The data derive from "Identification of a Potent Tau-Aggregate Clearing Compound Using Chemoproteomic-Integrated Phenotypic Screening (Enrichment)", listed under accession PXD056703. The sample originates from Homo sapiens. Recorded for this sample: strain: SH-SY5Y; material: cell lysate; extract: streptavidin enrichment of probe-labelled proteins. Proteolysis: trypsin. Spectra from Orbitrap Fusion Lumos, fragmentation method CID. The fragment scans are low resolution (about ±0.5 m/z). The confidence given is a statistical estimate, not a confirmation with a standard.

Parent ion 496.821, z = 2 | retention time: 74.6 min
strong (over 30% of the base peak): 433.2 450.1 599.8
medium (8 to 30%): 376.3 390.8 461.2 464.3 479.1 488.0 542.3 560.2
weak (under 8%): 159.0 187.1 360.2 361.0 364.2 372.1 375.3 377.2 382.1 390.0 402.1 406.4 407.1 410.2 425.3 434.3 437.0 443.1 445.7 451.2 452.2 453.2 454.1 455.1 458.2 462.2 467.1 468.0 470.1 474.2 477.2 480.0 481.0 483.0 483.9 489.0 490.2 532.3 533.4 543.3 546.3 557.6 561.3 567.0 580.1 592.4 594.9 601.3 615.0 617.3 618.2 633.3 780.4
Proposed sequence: VLFTVGK(+229.16) (95%)
Calculated mass: 991.6269 Da; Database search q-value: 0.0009; From protein: TRPM8 channel-associated factor 1 (TCAF1, Q9Y4C2); Position in protein: 275-281; Species: Homo sapiens; Neutral mass: 991.627 Da
Fragment matches: 376.3: y1; 433.2: y2; 532.3: y3; 633.3: y4; 780.4: y5; 390.8: y5(2+); 360.2: b3; 461.2: b4; 560.2: b5; 542.3: b5-H2O; 488.0: precursor-H2O(2+); 377.2: y1 M+1; 434.3: y2 M+1; 462.2: b4 M+1; 533.4: y3 M+1; 561.3: b5 M+1